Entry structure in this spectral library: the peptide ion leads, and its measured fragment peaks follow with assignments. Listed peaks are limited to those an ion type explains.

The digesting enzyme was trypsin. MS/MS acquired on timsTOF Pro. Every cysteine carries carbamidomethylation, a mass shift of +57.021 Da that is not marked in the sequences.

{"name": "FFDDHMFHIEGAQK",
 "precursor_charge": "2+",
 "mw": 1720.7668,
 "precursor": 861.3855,
 "x": [258.142, 275.165, 329.177, 386.161, 403.223, 532.274, 595.751, 599.285, 656.810, 662.248, 714.323, 714.826, 724.295, 782.409, 787.846, 788.334, 793.277, 852.374, 929.474, 1060.516, 1077.424, 1197.579, 1376.535],
 "ab": [0.253, 0.227, 0.251, 0.210, 0.167, 0.449, 0.169, 0.569, 0.196, 1.000, 0.181, 0.264, 0.214, 0.198, 0.480, 0.185, 0.307, 0.458, 0.284, 0.414, 0.320, 0.188, 0.171],
 "label": ["y2-17", "y2", "y3-17", "int EGAQ", "y4", "y5", "b9^2+", "y10^2+", "y11^2+", "b5", "y12^2+", "y12^2+ M+1", "b12^2+", "y7", "y13^2+", "b13^2+", "b6", "precursor-18^2+", "y8", "y9", "b8", "y10", "b11"]}
Estimated confidence: almost certain

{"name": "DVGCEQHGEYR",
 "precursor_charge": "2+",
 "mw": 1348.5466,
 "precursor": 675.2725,
 "x": [321.153, 338.178, 404.153, 432.148, 450.691, 467.220, 524.238, 559.714, 560.218, 568.227, 617.756, 644.271, 661.299, 666.267, 666.769, 789.353, 826.316, 901.360, 918.391, 1012.371, 1078.428, 1135.446],
 "ab": [0.062, 0.085, 0.111, 0.065, 0.048, 0.065, 0.536, 0.060, 0.076, 1.000, 0.116, 0.075, 0.628, 0.258, 0.277, 0.623, 0.071, 0.053, 0.255, 0.043, 0.172, 0.209],
 "label": ["y2-17", "y2", "a4", "b4", "y7-18^2+", "y3", "y4", "y9-17^2+", "y9-17^2+ M+1", "y9^2+", "y10^2+", "y5-17", "y5", "precursor-18^2+", "precursor-17^2+", "y6", "b7", "y7-17", "y7", "b9", "y8", "y9"]}
Estimated confidence: almost certain

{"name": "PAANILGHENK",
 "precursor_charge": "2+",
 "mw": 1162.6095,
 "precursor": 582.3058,
 "x": [240.138, 261.155, 308.170, 336.163, 337.149, 354.171, 372.188, 438.168, 510.226, 527.253, 566.264, 567.244, 580.352, 584.274, 679.342, 697.355, 774.415, 792.428, 793.427, 810.435, 875.462, 903.459, 907.454, 924.482, 978.509, 995.518, 1017.494, 1049.528, 1066.554],
 "ab": [0.077, 0.065, 0.099, 0.072, 0.092, 0.230, 0.167, 0.066, 0.310, 0.431, 0.127, 0.281, 0.063, 0.702, 0.127, 1.000, 0.142, 0.068, 0.109, 0.397, 0.137, 0.086, 0.110, 0.350, 0.076, 0.986, 0.110, 0.133, 0.552],
 "label": ["b3", "y2", "int LGH", "b4-18", "b4-17", "b4", "y3-18", "int GHEN", "y4-17", "y4", "y5-18", "y5-17", "b6", "y5", "y6-18", "y6", "b8", "y7-18", "y7-17", "y7", "a9", "b9", "y8-17", "y8", "y9-17", "y9", "b10", "y10-17", "y10"]}
Estimated confidence: almost certain